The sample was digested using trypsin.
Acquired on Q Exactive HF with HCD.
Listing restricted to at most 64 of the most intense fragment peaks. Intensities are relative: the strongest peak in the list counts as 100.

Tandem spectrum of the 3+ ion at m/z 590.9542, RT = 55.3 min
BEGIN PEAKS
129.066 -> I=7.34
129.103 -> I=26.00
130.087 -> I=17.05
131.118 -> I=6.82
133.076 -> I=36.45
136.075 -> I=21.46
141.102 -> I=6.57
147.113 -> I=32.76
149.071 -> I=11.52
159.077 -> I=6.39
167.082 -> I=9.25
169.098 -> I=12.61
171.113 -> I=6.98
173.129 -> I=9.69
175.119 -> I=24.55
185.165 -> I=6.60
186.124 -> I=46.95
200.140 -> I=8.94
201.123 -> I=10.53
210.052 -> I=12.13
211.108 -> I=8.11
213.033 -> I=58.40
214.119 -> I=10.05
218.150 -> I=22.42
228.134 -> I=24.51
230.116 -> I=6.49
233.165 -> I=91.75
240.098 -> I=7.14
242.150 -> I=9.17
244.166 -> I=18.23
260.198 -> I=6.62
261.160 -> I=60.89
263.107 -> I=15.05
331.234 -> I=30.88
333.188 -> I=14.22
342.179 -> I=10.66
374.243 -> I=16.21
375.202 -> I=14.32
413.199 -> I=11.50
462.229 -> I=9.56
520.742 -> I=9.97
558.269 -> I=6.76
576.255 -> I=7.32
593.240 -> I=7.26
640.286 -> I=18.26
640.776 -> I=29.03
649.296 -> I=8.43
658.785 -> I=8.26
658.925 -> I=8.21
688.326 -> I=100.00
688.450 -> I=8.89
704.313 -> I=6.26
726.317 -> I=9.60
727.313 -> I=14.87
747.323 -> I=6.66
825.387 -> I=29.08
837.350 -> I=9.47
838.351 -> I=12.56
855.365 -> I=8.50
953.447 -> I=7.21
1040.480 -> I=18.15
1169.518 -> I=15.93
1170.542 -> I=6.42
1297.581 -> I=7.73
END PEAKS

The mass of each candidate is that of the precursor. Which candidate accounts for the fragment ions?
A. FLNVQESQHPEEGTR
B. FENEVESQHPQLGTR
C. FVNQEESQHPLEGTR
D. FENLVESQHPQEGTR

Choice A, FLNVQESQHPEEGTR. b and y ions that find a matching peak: 14 for A, 2 for B, 4 for C and 3 for D.

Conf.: confident
Peak annotations:
159.08  internal GT
175.12  y1+
186.12  internal NV-CO
200.14  internal LN-CO
214.12  internal NV
228.13  internal LN
233.17  a2+
261.16  b2+
333.19  y3+
342.18  internal NVQ
375.20  b3+
413.20  y7++
462.23  y4+
520.74  y9++
576.26  y10-H2O++
640.29  y11-H2O++
640.78  y11-NH3++
649.30  y11++
688.33  y6+
825.39  y7+
953.45  y8+
1040.48  y9+
1169.52  y10+
1297.58  y11+